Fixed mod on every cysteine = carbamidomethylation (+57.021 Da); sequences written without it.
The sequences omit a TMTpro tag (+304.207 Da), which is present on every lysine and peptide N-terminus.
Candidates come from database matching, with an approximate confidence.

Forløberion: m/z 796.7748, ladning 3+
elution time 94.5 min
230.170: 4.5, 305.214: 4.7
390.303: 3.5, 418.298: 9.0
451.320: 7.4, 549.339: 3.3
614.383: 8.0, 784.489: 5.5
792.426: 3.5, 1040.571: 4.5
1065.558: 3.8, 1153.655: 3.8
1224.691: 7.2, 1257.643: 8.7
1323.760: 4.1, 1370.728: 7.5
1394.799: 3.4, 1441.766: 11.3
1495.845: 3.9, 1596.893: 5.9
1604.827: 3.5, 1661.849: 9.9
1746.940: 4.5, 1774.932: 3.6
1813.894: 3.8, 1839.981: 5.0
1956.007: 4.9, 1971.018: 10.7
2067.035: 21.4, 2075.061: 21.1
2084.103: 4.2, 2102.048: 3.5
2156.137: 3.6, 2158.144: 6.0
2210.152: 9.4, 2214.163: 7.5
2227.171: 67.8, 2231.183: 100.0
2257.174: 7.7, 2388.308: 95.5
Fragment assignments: nothing assigned
Match: no confident match
Measured neutral mass: 2387.303 Da

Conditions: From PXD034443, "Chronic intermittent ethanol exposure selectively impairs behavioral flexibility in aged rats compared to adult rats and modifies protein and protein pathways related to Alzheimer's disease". Sample source (organism): Rattus norvegicus. Sample details: material: hippocampus; time: aged (70 weeks old at start); tmt mix: ethanol gavage and water gavage rats; fraction: 16. The proteins underwent trypsin digestion. Data were collected on Q Exactive HF.